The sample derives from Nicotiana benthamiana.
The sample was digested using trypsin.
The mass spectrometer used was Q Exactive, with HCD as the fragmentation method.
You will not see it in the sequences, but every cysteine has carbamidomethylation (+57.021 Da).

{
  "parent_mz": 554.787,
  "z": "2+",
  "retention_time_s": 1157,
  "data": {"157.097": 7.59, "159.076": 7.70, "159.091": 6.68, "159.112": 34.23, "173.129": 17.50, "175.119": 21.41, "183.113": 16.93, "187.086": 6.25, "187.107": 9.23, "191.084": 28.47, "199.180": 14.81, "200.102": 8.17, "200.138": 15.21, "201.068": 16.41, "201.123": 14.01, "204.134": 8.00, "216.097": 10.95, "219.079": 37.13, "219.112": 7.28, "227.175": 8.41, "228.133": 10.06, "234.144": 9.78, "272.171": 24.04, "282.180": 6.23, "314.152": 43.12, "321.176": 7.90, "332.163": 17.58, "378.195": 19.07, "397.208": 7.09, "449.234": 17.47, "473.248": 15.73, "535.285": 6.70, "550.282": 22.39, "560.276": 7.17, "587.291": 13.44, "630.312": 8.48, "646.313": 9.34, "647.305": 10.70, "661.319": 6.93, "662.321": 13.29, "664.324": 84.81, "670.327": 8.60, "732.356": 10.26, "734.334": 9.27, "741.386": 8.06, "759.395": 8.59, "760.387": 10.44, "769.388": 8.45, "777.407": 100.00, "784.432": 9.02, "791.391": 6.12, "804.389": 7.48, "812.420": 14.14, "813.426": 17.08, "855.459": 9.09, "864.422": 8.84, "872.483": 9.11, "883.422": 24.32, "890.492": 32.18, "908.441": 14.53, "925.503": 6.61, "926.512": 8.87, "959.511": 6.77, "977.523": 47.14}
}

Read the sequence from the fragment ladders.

The neutral mass of the precursor (m/z 554.787, 2+) is 1107.559 Da.

y ions: C-terminus first, starting mass water plus a proton (19.018):
y2 234.144: +215.126 = perhaps K + S (order unknown)
y3 321.176: +87.032 = S
y4 378.195: +57.019 = G
y5 449.234: +71.039 = A
y6 550.282: +101.048 = T
y7 664.324: +114.042 = N
y8 777.407: +113.083 = L/I
y9 890.492: +113.085 = L/I
y10 977.523: +87.031 = S
How far from the last y ion to MH+? 131.04 = M

The b series goes from the N-terminus, and its starting value is a proton (1.007):
b2 219.079: +218.072 = perhaps A + M(+15.99), or M + S (order unknown)
b3 332.163: +113.084 = L/I

These singly charged ions give only part of the sequence: MSLLNTAGS[gap 215.126]. I and L are not distinguished.

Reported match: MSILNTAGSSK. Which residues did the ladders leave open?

SK weighs 215.127, for the gap of 215.126.
Peptide mass: 1107.559 Da (calculated).

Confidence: 0.99
Fragment ions:
| m/z | ion |
|---|---|
| 234.144 | y2 |
| 321.176 | y3 |
| 378.195 | y4 |
| 449.234 | y5 |
| 550.282 | y6 |
| 664.324 | y7 |
| 777.407 | y8 |
| 890.492 | y9 |
| 977.523 | y10 |
| 219.079 | b2 |
| 332.163 | b3 |
| 646.313 | y7-H2O |
| 759.395 | y8-H2O |
| 760.387 | y8-NH3 |
| 872.483 | y9-H2O |
| 959.511 | y10-H2O |
| 201.068 | b2-H2O |
| 314.152 | b3-H2O |
| 191.084 | a2 |
| 173.129 | internal SI-CO |
| 183.113 | internal SI-H2O |
| 199.180 | internal IL-CO |
| 200.138 | internal LN-CO |
| 201.123 | internal SI |
| 216.097 | internal NT |
| 227.175 | internal IL |
| 228.133 | internal LN |